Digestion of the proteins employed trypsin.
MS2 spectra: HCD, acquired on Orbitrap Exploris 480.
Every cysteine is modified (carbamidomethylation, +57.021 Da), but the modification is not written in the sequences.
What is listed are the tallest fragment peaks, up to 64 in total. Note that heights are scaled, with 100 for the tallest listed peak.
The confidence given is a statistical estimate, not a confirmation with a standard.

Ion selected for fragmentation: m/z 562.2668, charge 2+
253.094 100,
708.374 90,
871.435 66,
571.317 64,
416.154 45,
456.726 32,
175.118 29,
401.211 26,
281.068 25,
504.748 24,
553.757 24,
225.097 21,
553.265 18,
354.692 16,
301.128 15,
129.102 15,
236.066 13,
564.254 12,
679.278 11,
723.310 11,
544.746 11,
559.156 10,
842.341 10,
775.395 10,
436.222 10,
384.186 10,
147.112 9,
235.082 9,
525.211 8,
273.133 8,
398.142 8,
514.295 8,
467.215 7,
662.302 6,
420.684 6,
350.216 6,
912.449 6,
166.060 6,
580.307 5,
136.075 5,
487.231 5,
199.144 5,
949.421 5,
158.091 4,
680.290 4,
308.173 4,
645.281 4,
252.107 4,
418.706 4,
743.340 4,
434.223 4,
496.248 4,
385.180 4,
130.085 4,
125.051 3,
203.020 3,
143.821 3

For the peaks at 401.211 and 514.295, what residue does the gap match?
The match is leucine or isoleucine (L/I): gap 113.084, residue mass 113.084.

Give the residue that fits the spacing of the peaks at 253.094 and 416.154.
The peaks are 163.060 apart, matching tyrosine (Y) with residue mass 163.063.

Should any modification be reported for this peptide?
No.

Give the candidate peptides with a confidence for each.
DHYHGLPER
Conf.: 99%

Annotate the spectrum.
175.118 = y1, 401.211 = y3, 514.295 = y4, 571.317 = y5, 708.374 = y6, 354.692 = y6^2, 871.435 = y7, 436.222 = y7^2, 504.748 = y8^2, 253.094 = b2, 416.154 = b3, 723.310 = b6, 949.421 = b8, 158.091 = y1-NH3, 384.186 = y3-NH3, 235.082 = b2-H2O, 398.142 = b3-H2O, 225.097 = a2, 553.265 = prec-H2O^2, 553.757 = prec-NH3^2, 273.133 = int(HY-CO), 301.128 = int(HY), 136.075 = immonium Y

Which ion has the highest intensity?
You are looking at b2 at m/z 253.094, which corresponds to the first 2 residues (DH), charge 1+.

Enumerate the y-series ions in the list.
y1, y3, y4, y5, y6, y7 and y8.

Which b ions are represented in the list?
b2, b3, b6 and b8.